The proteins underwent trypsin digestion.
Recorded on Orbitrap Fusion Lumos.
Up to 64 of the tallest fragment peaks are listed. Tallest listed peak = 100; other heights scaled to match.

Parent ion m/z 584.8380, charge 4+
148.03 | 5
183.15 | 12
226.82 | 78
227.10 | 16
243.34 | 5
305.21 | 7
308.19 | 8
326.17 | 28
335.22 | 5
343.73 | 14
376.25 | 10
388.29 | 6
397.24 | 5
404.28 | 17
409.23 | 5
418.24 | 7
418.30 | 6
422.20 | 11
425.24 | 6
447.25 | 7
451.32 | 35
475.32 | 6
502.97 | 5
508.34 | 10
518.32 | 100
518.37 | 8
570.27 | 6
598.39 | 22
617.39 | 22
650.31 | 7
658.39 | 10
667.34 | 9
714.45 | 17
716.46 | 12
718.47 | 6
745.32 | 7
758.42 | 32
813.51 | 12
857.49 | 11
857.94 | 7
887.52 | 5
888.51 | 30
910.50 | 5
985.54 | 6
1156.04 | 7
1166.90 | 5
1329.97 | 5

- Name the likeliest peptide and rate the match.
  (+304.21)-VNPVVPEVVNQVC(+57.02)FK(+304.21)
Estimated confidence: firm

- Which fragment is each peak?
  [(305.21, "tag ion"), (326.17, "int VPE"), (404.28, "b1"), (425.24, "int VVPE"), (451.32, "y1"), (518.32, "b2"), (598.39, "y2"), (667.34, "int PEVVNQ"), (714.45, "b4"), (758.42, "y3"), (813.51, "b5"), (857.49, "y4"), (985.54, "y5")]